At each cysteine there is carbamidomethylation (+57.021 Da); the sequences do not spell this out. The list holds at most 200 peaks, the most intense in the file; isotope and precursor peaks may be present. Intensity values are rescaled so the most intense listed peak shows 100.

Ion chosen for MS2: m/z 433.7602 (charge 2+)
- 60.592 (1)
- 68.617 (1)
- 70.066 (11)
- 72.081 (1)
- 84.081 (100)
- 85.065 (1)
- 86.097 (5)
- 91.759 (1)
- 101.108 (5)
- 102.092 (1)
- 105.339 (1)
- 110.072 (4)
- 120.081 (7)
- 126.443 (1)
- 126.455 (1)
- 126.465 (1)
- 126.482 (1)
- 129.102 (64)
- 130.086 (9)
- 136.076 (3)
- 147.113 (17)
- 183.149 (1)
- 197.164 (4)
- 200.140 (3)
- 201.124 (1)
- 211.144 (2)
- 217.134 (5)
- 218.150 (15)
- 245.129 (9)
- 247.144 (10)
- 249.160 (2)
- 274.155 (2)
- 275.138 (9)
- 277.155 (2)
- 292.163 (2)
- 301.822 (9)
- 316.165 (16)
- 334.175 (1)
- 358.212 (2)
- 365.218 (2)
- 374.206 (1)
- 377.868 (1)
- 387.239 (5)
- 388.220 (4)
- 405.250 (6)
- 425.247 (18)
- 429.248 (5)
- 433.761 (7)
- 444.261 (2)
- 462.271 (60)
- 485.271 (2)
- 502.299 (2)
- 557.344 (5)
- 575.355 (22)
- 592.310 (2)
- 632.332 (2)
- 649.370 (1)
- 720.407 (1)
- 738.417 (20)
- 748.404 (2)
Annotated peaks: 147.113 -> y1, 218.150 -> y2, 365.218 -> y3, 462.271 -> y4, 575.355 -> y5, 738.417 -> y6, 292.163 -> b2, 405.250 -> b3, 502.299 -> b4, 649.370 -> b5, 720.407 -> b6, 129.102 -> y1-H2O, 130.086 -> y1-NH3, 200.140 -> y2-H2O, 201.124 -> y2-NH3, 444.261 -> y4-H2O, 274.155 -> b2-H2O, 275.138 -> b2-NH3, 387.239 -> b3-H2O, 388.220 -> b3-NH3, 485.271 -> b4-NH3, 101.108 -> a1, 425.247 -> precursor-NH3^2, 433.761 -> precursor^2, 183.149 -> internal LP-CO, 211.144 -> internal LP, 217.134 -> internal PF-CO, 245.129 -> internal PF, 249.160 -> internal YL-CO, 277.155 -> internal YL, 316.165 -> internal PFA, 358.212 -> internal LPF, 374.206 -> internal YLP, 429.248 -> internal LPFA, 70.066 -> P immonium, 84.081 -> K-NH3 immonium, 86.097 -> L/I immonium, 120.081 -> F immonium, 136.076 -> Y immonium
Proposed peptides: {"KYLPFAK": "confident, 99%"}
Modifications: none
Calculated monoisotopic mass: 865.5062 Da
Explained intensity: 90%
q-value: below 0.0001
Protein's organism: Sordaria macrospora
Residues the ladder does not order: none

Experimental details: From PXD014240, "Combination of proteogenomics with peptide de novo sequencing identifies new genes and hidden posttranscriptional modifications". The sample was sourced from Sordaria macrospora. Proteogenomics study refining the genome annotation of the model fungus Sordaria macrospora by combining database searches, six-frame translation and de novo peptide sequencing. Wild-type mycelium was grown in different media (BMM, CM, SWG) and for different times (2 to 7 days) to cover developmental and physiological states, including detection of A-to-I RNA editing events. Proteolysis was carried out with trypsin.